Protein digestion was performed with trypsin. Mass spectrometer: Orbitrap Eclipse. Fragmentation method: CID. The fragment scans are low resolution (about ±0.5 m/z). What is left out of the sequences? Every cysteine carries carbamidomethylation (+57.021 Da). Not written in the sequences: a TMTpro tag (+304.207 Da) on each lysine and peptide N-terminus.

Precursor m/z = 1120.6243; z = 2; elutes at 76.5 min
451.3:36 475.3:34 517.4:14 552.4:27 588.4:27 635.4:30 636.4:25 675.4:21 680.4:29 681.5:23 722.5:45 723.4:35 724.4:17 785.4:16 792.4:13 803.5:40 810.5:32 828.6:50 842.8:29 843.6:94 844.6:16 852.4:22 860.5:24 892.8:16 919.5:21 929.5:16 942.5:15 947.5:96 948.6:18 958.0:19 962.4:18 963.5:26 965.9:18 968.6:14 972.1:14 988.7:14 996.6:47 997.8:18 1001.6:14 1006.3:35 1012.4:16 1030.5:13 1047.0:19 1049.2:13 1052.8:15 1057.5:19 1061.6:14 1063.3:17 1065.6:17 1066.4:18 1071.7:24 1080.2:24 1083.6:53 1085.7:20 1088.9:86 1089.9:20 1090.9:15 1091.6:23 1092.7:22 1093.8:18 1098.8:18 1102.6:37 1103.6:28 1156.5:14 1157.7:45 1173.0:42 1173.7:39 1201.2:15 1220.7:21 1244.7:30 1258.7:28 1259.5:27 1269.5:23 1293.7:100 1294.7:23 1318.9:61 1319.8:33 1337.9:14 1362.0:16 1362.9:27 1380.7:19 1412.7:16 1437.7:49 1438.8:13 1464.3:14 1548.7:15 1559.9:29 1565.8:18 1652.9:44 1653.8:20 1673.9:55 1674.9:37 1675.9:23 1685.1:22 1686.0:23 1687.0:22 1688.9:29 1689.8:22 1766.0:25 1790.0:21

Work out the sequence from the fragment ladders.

Neutral mass 2239.234 Da (precursor m/z 1120.6243, 2+).

The y ions, taken from the C-terminus, build up from water plus a proton (19.018):
y1 451.3: +432.3 = K(+304.21)
y2 552.4: +101.1 = T
y4 810.5: +258.1 = a gap consistent with E + E
y5 996.6: +186.1 = W
y6 1083.6: +87.0 = S
y8 1293.7: +210.1 = possibly L/I + P (order not shown)
y9 1380.7: +87.0 = S
y10 1437.7: +57.0 = G
y11 1565.8: +128.1 = Q
y12 1652.9: +87.1 = S
y13 1766.0: +113.1 = L/I
What is left from the last y ion to MH+: 474.2 = possibly A + V, or G + L/I, after taking off the terminal +304.21 (order not shown)

The b series is read from the N-terminus and starts from a proton (1.007):
b2 475.3: +474.3 = possibly A + V, or G + L/I, after taking off the terminal +304.21 (order not shown)
b3 588.4: +113.1 = L/I
b4 675.4: +87.0 = S
b5 803.5: +128.1 = Q
b6 860.5: +57.0 = G
b7 947.5: +87.0 = S
b9 1157.7: +210.2 = possibly L/I + P (order not shown)
b10 1244.7: +87.0 = S
b12 1559.9: +315.2 = possibly E + W (order not shown)
b13 1688.9: +129.0 = E
b14 1790.0: +101.1 = T
Last b ion to whole peptide (MH+, less water): 432.2 = K(+304.21)

The complement of y 810.5 lies 129.2 from b 1559.9: E

Sequence with mass gaps: [gap 474.3]LSQGS[gap 210.2]SWEETK. Each L may be isoleucine.

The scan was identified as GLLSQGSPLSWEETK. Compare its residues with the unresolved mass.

[TMTpro]-GL accounts for the 474.3 gap (calc. 474.313).
PL accounts for the 210.2 gap (calc. 210.137).
Calculated mass 2239.235 Da; observed 2239.234 Da.

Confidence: almost certain
Ion assignments: y1 (451.3), y2 (552.4), y4 (810.5), y5 (996.6), y6 (1083.6), y8 (1293.7), y9 (1380.7), y10 (1437.7), y11 (1565.8), y12 (1652.9), y13 (1766.0), b2 (475.3), b3 (588.4), b4 (675.4), b5 (803.5), b6 (860.5), b7 (947.5), b9 (1157.7), b10 (1244.7), b12 (1559.9), b13 (1688.9), b14 (1790.0), y6-H2O (1065.6), b5-H2O (785.4), b7-H2O (929.5), b11-H2O (1412.7), a7 (919.5), b7 13C (948.6), y8 13C (1294.7), y10 13C (1438.8), y12 13C (1653.8), b13 13C (1689.8)